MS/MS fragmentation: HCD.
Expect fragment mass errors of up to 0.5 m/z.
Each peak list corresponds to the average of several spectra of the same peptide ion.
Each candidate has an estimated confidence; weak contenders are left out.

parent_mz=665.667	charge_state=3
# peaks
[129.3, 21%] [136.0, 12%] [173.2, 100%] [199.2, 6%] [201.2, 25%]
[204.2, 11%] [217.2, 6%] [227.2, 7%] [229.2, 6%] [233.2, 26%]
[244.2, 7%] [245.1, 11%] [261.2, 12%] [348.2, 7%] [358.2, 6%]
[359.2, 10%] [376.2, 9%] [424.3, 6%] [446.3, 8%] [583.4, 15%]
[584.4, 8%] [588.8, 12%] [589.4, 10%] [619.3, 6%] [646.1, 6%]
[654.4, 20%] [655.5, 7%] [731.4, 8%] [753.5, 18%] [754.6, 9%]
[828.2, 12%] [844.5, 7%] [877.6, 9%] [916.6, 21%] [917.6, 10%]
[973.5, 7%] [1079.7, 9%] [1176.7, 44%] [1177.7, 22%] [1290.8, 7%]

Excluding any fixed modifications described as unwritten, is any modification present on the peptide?
No modification to report.

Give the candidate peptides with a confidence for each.
TVFLDENPYYVAHLEGK 99%

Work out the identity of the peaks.
173.2 -> a2, 1176.7 -> y10, 201.2 -> b2, 1177.7 -> y10 isotope, 916.6 -> y8 or b8, 654.4 -> y6, 753.5 -> y7, 583.4 -> y5, 136.0 -> imm. Y, 588.8 -> y10 2+, 204.2 -> y2, 754.6 -> y7 isotope, 1079.7 -> y9 or b9, 446.3 -> y4, 584.4 -> y5 isotope, 655.5 -> y6 isotope, 348.2 -> b3, 1290.8 -> y11, 646.1 -> y11 2+